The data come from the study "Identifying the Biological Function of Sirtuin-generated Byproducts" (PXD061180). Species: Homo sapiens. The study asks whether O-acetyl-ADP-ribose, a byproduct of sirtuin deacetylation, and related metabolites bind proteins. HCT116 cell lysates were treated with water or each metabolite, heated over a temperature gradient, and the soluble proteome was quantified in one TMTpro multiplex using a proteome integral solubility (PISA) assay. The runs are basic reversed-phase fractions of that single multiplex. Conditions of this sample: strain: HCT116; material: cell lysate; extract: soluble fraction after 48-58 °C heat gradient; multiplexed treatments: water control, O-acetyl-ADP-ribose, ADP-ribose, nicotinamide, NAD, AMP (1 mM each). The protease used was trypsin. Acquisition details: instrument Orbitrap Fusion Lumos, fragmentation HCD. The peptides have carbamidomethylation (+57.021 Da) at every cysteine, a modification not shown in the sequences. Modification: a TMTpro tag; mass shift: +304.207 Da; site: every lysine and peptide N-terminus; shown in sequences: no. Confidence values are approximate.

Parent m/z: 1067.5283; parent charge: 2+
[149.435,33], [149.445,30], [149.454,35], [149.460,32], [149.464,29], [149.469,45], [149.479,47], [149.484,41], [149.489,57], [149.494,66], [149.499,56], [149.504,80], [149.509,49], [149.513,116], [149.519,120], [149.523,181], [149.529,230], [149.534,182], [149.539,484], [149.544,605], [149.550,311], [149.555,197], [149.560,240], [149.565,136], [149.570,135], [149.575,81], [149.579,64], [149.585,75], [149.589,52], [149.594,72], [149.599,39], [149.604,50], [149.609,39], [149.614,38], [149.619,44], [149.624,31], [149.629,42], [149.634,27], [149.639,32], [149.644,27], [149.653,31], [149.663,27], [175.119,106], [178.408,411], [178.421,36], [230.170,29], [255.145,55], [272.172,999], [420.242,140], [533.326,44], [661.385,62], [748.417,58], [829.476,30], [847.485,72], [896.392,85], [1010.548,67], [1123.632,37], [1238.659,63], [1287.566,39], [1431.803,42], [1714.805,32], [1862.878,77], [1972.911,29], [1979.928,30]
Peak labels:
m/z 175.12: y(1) +R
m/z 272.17: y(2) +P
m/z 896.39: y(7)
m/z 1287.57: y(10) +YLD
m/z 1714.81: y(14)
m/z 420.24: b(1) +D
m/z 533.33: b(2) +I
m/z 661.39: b(3) +Q
m/z 748.42: b(4) +S
m/z 847.49: b(5) +V
m/z 1010.55: b(6) +Y
m/z 1123.63: b(7) +L
m/z 1238.66: b(8) +D
m/z 1862.88: b(13)
m/z 255.15: y(2)-NH3
m/z 829.48: b(5)-H2O
Peptide matches: {"DIQSVYLDTTFCDPR": "confident"}
Modifications: only the fixed ones | Formula: C87[13C]7H145N21[15N]2O31S | Monoisotopic mass: 2133.0373 Da | Precursor error: +2.2 ppm | Bond coverage: 10 of 14 | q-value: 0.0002 | Measured neutral mass: 2133.042 Da